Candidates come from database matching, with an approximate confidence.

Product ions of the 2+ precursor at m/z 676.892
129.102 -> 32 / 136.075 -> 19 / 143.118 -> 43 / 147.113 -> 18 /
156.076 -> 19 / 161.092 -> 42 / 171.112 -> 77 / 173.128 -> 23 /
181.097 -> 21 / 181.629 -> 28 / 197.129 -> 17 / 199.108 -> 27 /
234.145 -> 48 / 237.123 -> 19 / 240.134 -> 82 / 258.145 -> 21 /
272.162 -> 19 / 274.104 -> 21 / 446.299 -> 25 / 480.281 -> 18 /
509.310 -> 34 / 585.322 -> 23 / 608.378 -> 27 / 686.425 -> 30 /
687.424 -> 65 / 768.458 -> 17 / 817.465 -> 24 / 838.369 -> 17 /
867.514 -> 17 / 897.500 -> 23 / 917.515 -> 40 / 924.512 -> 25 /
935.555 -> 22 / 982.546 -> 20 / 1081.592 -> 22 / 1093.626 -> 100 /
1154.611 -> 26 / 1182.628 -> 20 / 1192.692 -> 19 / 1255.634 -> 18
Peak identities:
y2: 161.092
b3-18: 240.134
b3: 258.145
int(PSPVV): 480.281
b6: 585.322
y8: 768.458
y9: 867.514
b9: 897.500
y10: 982.546
b11: 1093.626
b12: 1192.692
Top hit: GTVLDVKPSPVVAA - 99%
Formula: C61H105N15O19
Theoretical neutral mass: 1351.7711 Da
Cleavages seen: 7 of 13
Peptide ends: one end was not made by the enzyme
Stretches of unproven order: G1-V3, K7-S9, P10-V11

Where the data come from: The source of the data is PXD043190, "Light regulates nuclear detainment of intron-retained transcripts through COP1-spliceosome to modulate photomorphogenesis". Sample: Arabidopsis thaliana. Experimental condition: genotype: DCS2 overexpression (YFP tag); treatment: immunoprecipitation bait DCS2 (YFP tag). Protein cleavage by trypsin. Fragmentation was carried out by HCD, with Orbitrap Fusion as the instrument.